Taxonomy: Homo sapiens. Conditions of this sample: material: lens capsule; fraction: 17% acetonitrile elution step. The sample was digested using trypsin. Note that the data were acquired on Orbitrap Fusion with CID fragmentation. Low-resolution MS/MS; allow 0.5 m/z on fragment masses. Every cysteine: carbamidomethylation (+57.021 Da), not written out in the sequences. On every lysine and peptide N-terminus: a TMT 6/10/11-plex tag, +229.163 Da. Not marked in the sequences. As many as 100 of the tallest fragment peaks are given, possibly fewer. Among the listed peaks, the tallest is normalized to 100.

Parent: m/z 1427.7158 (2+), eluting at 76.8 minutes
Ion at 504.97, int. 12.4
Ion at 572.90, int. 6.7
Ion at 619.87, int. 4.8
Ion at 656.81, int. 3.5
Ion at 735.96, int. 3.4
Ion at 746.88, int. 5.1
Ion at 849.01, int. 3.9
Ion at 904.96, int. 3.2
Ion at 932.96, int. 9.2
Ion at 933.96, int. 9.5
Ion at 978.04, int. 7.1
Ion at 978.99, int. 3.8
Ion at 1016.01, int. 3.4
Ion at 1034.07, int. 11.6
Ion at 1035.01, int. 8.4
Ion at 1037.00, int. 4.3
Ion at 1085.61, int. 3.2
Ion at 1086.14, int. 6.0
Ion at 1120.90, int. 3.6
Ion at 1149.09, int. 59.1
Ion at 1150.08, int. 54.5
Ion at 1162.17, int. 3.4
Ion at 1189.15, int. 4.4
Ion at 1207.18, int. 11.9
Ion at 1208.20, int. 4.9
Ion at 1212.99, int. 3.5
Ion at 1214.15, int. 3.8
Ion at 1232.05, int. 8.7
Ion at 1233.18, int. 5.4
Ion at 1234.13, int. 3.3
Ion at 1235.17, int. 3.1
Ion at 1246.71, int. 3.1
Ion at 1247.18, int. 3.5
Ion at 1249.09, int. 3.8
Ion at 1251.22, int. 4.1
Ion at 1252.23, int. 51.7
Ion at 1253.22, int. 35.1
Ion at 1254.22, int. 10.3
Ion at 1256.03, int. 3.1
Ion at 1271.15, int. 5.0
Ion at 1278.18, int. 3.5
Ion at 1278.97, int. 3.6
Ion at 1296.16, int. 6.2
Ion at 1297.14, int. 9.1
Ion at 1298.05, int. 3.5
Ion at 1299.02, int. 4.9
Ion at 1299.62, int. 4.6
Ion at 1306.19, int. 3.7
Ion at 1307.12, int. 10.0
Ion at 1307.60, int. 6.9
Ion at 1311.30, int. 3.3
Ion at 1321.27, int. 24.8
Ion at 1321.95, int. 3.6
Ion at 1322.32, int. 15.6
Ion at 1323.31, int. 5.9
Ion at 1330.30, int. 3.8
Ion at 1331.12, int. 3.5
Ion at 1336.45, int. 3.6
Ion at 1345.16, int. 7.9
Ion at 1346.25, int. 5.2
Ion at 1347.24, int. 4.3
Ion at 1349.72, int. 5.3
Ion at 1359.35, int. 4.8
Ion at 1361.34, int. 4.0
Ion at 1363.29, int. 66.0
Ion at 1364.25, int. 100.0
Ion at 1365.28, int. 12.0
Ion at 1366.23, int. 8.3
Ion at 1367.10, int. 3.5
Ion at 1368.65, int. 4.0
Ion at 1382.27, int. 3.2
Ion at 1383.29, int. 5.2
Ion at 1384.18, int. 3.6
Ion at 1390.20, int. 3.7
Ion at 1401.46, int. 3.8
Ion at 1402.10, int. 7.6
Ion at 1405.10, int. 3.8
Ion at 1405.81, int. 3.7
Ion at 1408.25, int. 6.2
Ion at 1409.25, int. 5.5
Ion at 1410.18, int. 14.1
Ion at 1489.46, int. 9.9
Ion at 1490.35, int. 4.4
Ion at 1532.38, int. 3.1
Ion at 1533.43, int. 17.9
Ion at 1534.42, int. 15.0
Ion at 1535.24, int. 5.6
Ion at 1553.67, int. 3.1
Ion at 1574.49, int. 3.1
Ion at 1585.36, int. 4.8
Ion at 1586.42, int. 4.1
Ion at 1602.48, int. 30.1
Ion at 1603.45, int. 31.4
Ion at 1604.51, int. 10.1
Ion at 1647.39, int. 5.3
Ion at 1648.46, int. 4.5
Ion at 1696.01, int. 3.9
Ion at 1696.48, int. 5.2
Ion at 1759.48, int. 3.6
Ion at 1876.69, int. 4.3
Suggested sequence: EVDYLETQNPALPCVEFDEK
Probability correct: 0.95
Could also be: -
Modifications: only the fixed ones | Elemental formula: C121[13C]8H198N26[15N]2O42S | Precursor error: +0.8 ppm | Matched intensity: 30% | Backbone bonds with an ion: 10 of 19 | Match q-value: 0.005 | Source protein: Olfactomedin-like protein 3 (OLFML3, Q9NRN5) | Protein positions: 93-112 | Stretches of unproven order: E1-D3, T7-Q8, P10-A11, P13-F17, E19-K20
Ions assigned: y2 (504.97), b3 (572.90), y3 (619.87), b4 (735.96), b5 (849.01), b8-H2O (1189.15), b8 (1207.18), b8 13C (1208.20), y8 (1252.23), y8 13C (1253.22), b9 (1321.27), b10-NH3 (1401.46), b11 (1489.46), b11 13C (1490.35), y11 (1533.43), y11 13C (1534.42), b12 (1602.48), b12 13C (1603.45), y12 (1647.39), y12 13C (1648.46), y14 (1876.69)